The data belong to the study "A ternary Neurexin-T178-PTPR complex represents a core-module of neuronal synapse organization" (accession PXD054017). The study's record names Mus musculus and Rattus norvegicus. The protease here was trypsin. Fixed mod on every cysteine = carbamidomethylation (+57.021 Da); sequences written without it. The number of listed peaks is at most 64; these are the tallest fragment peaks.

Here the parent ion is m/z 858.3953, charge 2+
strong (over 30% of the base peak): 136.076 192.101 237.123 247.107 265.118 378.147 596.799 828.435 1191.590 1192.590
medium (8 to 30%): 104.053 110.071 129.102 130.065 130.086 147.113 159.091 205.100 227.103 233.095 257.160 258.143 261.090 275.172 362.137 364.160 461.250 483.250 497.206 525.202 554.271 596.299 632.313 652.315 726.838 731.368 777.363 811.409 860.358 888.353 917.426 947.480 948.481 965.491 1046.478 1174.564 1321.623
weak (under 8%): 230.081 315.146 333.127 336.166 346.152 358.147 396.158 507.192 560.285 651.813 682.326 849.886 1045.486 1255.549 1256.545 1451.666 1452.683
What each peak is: 147.113 y1, 275.172 y2, 461.250 y3, 632.313 y5, 828.435 y7, 965.491 y8, 483.250 y8^2, 1191.590 y10, 596.299 y10^2, 1451.666 y12, 265.118 b2, 396.158 b3, 525.202 b4, 888.353 b7, 1255.549 b11, 129.102 y1-H2O, 130.086 y1-NH3, 257.160 y2-H2O, 258.143 y2-NH3, 811.409 y7-NH3, 1174.564 y10-NH3, 651.813 y11-H2O^2, 247.107 b2-H2O, 378.147 b3-H2O, 507.192 b4-H2O, 237.123 a2, 497.206 a4, 860.358 a7, 849.886 prec-NH3^2, 205.100 internal TM-CO, 227.103 internal EP, 233.095 internal TM, 261.090 internal ME, 315.146 internal WQ, 346.152 internal PEH-H2O, 362.137 internal TME, 364.160 internal PEH, 554.271 internal PVGNW, 560.285 internal PEHPV, 682.326 internal PVGNWQ, 104.053 Imm-M, 110.071 Imm-H, 136.076 Imm-Y, 159.091 Imm-W, 596.799 y10^2 13C, 652.315 y11-H2O^2 13C, 1192.590 y10 13C, 1256.545 b11 13C
First choice: YTMEPEHPVGNWQK (99%)
Calculated monoisotopic mass: 1714.7773 Da
Matched intensity: 86%
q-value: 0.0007
Measured neutral mass: 1714.776 Da
Residues the ladder does not order: Y1-T2, P5-E6, P8-V9, G10-N11